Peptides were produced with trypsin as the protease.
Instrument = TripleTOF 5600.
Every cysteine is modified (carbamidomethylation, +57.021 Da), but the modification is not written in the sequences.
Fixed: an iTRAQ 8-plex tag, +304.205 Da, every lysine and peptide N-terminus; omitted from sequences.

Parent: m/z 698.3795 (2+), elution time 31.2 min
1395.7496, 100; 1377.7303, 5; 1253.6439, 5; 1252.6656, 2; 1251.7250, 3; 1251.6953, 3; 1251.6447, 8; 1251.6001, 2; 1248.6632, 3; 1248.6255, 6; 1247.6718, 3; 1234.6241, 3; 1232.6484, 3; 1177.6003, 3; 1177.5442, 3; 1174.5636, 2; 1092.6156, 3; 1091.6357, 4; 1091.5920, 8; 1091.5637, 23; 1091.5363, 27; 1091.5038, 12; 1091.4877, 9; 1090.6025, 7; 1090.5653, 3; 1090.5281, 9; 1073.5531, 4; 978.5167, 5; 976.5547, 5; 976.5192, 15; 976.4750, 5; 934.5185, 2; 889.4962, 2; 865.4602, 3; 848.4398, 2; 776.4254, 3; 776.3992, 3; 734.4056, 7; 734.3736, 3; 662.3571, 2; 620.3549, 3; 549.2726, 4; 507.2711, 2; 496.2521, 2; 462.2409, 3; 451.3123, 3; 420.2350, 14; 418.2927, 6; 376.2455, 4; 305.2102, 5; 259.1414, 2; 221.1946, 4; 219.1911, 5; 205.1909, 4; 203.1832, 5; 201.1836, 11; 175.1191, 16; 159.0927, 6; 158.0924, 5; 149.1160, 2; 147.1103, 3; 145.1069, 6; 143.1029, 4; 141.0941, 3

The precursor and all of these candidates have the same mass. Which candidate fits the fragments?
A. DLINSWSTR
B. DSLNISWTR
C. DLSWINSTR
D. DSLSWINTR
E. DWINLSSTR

Answer: B
Match counts for b and y ions: 4 for A, 12 for B, 5 for C, 7 for D and 3 for E.

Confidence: 99%
Peak assignments:
y_1: 175.1191
y_3: 462.2409
y_4: 549.2726
y_5: 662.3571
y_6: 776.3992
y_7: 889.4962
y_8: 976.5192
b_1: 420.2350
b_2: 507.2711
b_3: 620.3549
b_4: 734.4056
b_6: 934.5185
y_1-NH3: 158.0924
y_2-NH3: 259.1414
precursor: 1395.7496
W immonium: 159.0927
tag ion: 305.2102